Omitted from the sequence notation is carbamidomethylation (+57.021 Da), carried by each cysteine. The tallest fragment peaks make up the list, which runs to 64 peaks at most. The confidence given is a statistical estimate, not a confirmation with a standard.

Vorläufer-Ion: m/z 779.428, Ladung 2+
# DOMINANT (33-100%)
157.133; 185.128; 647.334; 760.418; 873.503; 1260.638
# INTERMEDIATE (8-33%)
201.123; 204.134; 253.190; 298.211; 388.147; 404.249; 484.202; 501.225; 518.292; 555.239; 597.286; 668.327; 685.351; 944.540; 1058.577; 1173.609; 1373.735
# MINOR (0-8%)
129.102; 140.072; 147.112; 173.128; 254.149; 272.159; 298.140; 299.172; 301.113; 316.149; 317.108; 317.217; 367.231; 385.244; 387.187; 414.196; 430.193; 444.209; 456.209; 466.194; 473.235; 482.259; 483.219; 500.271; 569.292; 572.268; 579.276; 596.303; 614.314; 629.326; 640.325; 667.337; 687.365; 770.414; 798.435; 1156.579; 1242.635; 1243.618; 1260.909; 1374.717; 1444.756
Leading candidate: IALSDNAIIENSLGK (0.99)
Mods: none
Chemical formula: C67H116N18O24
Share of listed intensity explained: 87%
Cleavages seen: 14 of 14
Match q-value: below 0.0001
From protein: Large ribosomal subunit protein uL30 (TRIADDRAFT_36785, B3SD15)
Protein positions: 164-178
Residues the ladder does not order: none
Peak assignments: {"147.112": "y1", "204.134": "y2", "317.217": "y3", "404.249": "y4", "518.292": "y5", "647.334": "y6", "760.418": "y7", "873.503": "y8", "944.540": "y9", "1058.577": "y10", "1173.609": "y11", "1260.638": "y12", "1373.735": "y13", "687.365": "y13++", "1444.756": "y14", "185.128": "b2", "298.211": "b3", "385.244": "b4", "500.271": "b5", "614.314": "b6", "685.351": "b7", "798.435": "b8", "129.102": "y1-H2O", "629.326": "y6-H2O", "1156.579": "y11-NH3", "1242.635": "y12-H2O", "1243.618": "y12-NH3", "367.231": "b4-H2O", "482.259": "b5-H2O", "596.303": "b6-H2O", "597.286": "b6-NH3", "667.337": "b7-H2O", "668.327": "b7-NH3", "157.133": "a2", "770.414": "precursor-H2O++", "173.128": "internal-LS-CO", "201.123": "internal-LS", "254.149": "internal-ALS-H2O", "272.159": "internal-ALS", "298.140": "internal-LSD-H2O", "299.172": "internal-NAI", "301.113": "internal-DNA", "316.149": "internal-LSD", "317.108": "internal-SDN", "387.187": "internal-ALSD", "388.147": "internal-SDNA", "414.196": "internal-DNAI", "430.193": "internal-LSDN", "444.209": "internal-IENS"}

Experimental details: The sample was taken from Trichoplax sp. H2. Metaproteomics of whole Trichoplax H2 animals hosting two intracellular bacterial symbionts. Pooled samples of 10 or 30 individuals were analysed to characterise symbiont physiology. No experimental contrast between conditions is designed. Conditions of this sample: material: whole animals. The sample was digested using trypsin. Recorded with HCD fragmentation (instrument: Q Exactive).